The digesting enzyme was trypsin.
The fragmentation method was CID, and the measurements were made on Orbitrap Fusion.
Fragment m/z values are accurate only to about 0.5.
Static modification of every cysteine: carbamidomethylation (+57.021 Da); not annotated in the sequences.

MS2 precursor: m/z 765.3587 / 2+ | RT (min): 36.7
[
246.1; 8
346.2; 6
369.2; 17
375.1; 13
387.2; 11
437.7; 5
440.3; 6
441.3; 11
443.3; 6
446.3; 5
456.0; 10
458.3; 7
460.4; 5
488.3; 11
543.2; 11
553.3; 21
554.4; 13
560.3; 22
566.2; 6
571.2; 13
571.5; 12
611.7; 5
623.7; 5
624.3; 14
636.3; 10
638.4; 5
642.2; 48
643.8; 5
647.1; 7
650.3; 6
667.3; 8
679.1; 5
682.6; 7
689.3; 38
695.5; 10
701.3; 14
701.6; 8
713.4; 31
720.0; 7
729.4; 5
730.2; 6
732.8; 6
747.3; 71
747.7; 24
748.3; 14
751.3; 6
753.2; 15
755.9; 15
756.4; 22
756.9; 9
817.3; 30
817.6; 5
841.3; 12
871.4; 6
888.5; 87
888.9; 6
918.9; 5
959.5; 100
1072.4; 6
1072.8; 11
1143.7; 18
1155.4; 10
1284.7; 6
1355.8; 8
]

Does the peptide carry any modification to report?
No, none to report.

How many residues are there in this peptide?
Residues: 14.

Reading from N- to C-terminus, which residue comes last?
Arginine, written R.

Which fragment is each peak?
246.1 = y2 +AR, 375.1 = y3 +E, 446.3 = y4 +A, 560.3 = y5 +N, 689.3 = y6 +E, 817.3 = y7 +Q, 888.5 = y8 +A, 959.5 = y9 +A, 1072.8 = y10 +L, 1143.7 = y11 +A, 636.3 = y12++ +Q, 701.3 = y13++ +E, 387.2 = b3 +EEQ, 458.3 = b4 +A, 571.2 = b5 +L, 642.2 = b6 +A, 713.4 = b7 +A, 841.3 = b8 +Q, 1155.4 = b11 +ENA, 1284.7 = b12 +E, 1355.8 = b13 +A, 871.4 = y8-NH3, 369.2 = b3-H2O, 440.3 = b4-H2O, 441.3 = b4-NH3, 553.3 = b5-H2O, 624.3 = b6-H2O, 543.2 = y5-NH3 or a5, 756.4 = precursor-H2O++

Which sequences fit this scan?
EEQALAAQENAEAR
Probability: 0.99

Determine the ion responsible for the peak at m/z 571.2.
For m/z 571.2, the assignment is b5: the first 5 residues (EEQAL), charge 1+.

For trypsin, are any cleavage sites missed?
None were missed.

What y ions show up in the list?
y2, y3, y4, y5, y6, y7, y8, y9, y10, y11, y12 and y13.

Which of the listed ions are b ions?
b3, b4, b5, b6, b7, b8, b11, b12 and b13.